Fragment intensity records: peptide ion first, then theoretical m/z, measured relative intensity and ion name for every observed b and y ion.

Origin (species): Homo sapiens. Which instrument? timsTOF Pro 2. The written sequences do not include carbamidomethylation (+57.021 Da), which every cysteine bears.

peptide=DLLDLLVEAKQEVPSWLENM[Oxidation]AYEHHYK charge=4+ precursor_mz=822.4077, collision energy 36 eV
x=229.12; rel=50; ann=b2
x=342.20; rel=50; ann=b3
x=357.17; rel=61; ann=y5 2+
x=457.23; rel=47; ann=b4
x=570.31; rel=61; ann=b5
x=683.40; rel=37; ann=b6
x=733.91; rel=71; ann=b13 2+
x=782.47; rel=34; ann=b7
x=862.38; rel=46; ann=y13 2+
x=910.91; rel=100; ann=y14 2+
x=911.51; rel=47; ann=b8
x=947.44; rel=11; ann=y7
x=960.44; rel=37; ann=y15 2+
x=1188.56; rel=49; ann=y19 2+
x=1208.52; rel=41; ann=y9
x=1238.70; rel=18; ann=b11
x=1337.56; rel=17; ann=y10
x=1367.74; rel=21; ann=b12
x=1466.81; rel=34; ann=b13

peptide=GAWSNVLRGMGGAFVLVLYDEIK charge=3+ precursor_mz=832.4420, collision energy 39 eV
x=260.20; rel=51; ann=y2
x=315.15; rel=79; ann=b3
x=389.24; rel=76; ann=y3
x=402.18; rel=52; ann=b4
x=471.25; rel=100; ann=b9 2+
x=504.27; rel=40; ann=y4
x=536.77; rel=99; ann=b10 2+
x=565.28; rel=76; ann=b11 2+
x=593.79; rel=59; ann=b12 2+
x=615.29; rel=43; ann=b6
x=629.31; rel=77; ann=b13 2+
x=667.33; rel=80; ann=y5
x=702.85; rel=42; ann=b14 2+
x=712.40; rel=57; ann=y13 2+
x=728.37; rel=41; ann=b7
x=752.38; rel=77; ann=b15 2+
x=780.41; rel=99; ann=y6
x=808.92; rel=80; ann=b16 2+
x=858.46; rel=64; ann=b17 2+
x=879.48; rel=17; ann=y7
x=884.47; rel=34; ann=b8
x=884.48; rel=30; ann=y16 2+
x=941.02; rel=60; ann=y17 2+
x=941.50; rel=40; ann=b9
x=990.55; rel=50; ann=y18 2+
x=992.57; rel=86; ann=y8
x=1047.57; rel=33; ann=y19 2+
x=1072.54; rel=33; ann=b10
x=1091.09; rel=73; ann=y20 2+
x=1091.63; rel=35; ann=y9
x=1129.56; rel=35; ann=b11
x=1186.58; rel=44; ann=b12
x=1238.70; rel=32; ann=y10
x=1257.62; rel=12; ann=b13
x=1404.68; rel=70; ann=b14
x=1423.78; rel=68; ann=y13

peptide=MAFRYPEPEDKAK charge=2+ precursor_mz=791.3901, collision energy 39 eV
x=346.24; rel=79; ann=y3
x=461.27; rel=100; ann=y4
x=506.25; rel=98; ann=b4
x=669.32; rel=66; ann=b5
x=687.37; rel=60; ann=y6
x=895.41; rel=28; ann=b7
x=1076.53; rel=52; ann=y9
x=1121.51; rel=33; ann=b9
x=1236.54; rel=51; ann=b10

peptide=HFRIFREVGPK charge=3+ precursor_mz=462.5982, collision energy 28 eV
x=244.17; rel=31; ann=y2
x=301.19; rel=42; ann=y3
x=429.25; rel=50; ann=b6 2+
x=493.77; rel=42; ann=b7 2+
x=529.30; rel=39; ann=y5
x=543.30; rel=36; ann=b8 2+
x=551.33; rel=62; ann=y9 2+
x=571.81; rel=100; ann=b9 2+
x=620.34; rel=10; ann=b10 2+
x=624.86; rel=96; ann=y10 2+
x=701.39; rel=25; ann=b5
x=832.47; rel=36; ann=y7
x=857.49; rel=23; ann=b6
x=945.55; rel=39; ann=y8

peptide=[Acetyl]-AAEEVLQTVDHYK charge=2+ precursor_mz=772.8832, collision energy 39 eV
x=310.18; rel=14; ann=y2
x=314.13; rel=85; ann=b3
x=443.18; rel=100; ann=b4
x=447.24; rel=84; ann=y3
x=542.25; rel=46; ann=b5
x=562.26; rel=27; ann=y4
x=655.33; rel=24; ann=b6
x=661.33; rel=30; ann=y5
x=762.38; rel=69; ann=y6
x=884.44; rel=55; ann=b8
x=890.44; rel=78; ann=y7
x=1003.52; rel=67; ann=y8
x=1102.59; rel=50; ann=y9
x=1231.63; rel=21; ann=y10
x=1235.59; rel=14; ann=b11
x=1360.67; rel=13; ann=y11
x=1398.65; rel=10; ann=b12

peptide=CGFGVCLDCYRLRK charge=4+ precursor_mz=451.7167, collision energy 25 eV
x=365.13; rel=31; ann=b3
x=368.23; rel=47; ann=y5 2+
x=416.30; rel=47; ann=y3
x=505.76; rel=100; ann=y7 2+
x=521.22; rel=65; ann=b5
x=562.31; rel=90; ann=y8 2+
x=642.32; rel=81; ann=y9 2+
x=681.25; rel=47; ann=b6
x=1010.52; rel=16; ann=y7

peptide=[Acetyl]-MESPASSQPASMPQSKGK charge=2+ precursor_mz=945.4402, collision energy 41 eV
x=390.13; rel=44; ann=b3
x=419.26; rel=95; ann=y4
x=644.37; rel=100; ann=y6
x=645.25; rel=52; ann=b6
x=732.29; rel=74; ann=b7
x=775.41; rel=62; ann=y7
x=860.35; rel=58; ann=b8
x=1030.54; rel=22; ann=y10
x=1245.63; rel=55; ann=y12
x=1332.66; rel=46; ann=y13